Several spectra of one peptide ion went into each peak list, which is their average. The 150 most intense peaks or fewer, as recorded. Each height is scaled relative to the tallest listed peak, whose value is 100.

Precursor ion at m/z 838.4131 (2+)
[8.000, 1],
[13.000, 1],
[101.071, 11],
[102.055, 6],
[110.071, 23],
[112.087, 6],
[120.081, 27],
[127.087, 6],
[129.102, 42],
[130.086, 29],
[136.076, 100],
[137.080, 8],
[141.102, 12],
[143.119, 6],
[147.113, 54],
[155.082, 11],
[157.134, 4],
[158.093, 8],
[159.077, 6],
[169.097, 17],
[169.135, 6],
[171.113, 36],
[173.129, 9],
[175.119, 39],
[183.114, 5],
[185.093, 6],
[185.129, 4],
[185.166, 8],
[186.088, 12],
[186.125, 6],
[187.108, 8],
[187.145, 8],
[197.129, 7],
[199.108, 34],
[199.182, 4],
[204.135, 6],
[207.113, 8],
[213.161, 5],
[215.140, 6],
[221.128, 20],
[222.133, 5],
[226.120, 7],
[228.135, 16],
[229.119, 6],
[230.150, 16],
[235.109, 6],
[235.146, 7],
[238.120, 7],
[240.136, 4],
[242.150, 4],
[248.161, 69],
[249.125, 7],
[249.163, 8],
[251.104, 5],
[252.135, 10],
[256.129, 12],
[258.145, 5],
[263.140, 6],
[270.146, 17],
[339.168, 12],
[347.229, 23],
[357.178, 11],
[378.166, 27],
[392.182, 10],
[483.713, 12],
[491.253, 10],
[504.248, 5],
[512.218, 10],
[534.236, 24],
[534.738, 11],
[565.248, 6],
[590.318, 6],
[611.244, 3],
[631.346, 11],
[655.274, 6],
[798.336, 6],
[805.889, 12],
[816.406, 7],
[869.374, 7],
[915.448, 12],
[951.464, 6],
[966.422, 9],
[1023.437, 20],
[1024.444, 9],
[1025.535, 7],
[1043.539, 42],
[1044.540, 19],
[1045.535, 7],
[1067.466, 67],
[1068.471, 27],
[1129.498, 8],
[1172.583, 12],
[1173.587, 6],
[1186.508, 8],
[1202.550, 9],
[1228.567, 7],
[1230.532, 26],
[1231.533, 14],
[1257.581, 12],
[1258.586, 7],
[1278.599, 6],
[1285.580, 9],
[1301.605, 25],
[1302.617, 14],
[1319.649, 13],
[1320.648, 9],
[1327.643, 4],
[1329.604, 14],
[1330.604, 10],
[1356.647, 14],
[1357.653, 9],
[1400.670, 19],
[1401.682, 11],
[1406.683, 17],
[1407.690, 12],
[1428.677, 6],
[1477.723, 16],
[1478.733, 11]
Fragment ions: 147.113 y1+ +K, 248.161 y2+ +T, 347.229 y3+ +V, 1043.539 y9+, 1172.583 y10+ +E, 1319.649 y11+ +F, 1406.683 y12+ +S, 1477.723 y13+ +A, 199.108 b2+ +TP, 270.146 b3+ +A, 357.178 b4+ +S, 504.248 b5+ +F, 1067.466 b10+, 1230.532 b11+ +Y, 1329.604 b12+ +V, 1428.677 b13+ +V, 129.102 y1-H2O+, 130.086 y1-NH3+, 230.150 y2-H2O+, 1025.535 y9-H2O+, 252.135 b3-H2O+, 339.168 b4-H2O+, 171.113 a2+, 242.150 a3+, 1202.550 a11+, 1301.605 a12+, 1400.670 a13+, 141.102 int PA-CO, 159.077 int AS, 169.097 int PA, 185.093 int PS, 207.113 int SF-CO, 235.109 int SF, 235.146 int YV-CO, 238.120 int PAS-H2O, 251.104 int ID[+21.9819], 256.129 int PAS, 263.140 int YV, 102.055 immonium E, 120.081 immonium F, 136.076 immonium Y, 137.080 immonium Y M+1, 249.163 y2+ M+1, 1044.540 y9+ M+1, 1045.535 y9+ M+2, 1068.471 b10+ M+1, 1173.587 y10+ M+1, 1231.533 b11+ M+1, 1302.617 a12+ M+1, 1320.648 y11+ M+1, 1330.604 b12+ M+1, 1401.682 a13+ M+1, 1407.690 y12+ M+1, 1478.733 y13+ M+1
Candidates: {"TPASFEPSIDYVVTK + a sodium ion in place of a proton (+21.982 Da) (site open)": "secure, 99%"}

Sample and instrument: The sample was taken from Escherichia coli. Peptides were fragmented with HCD.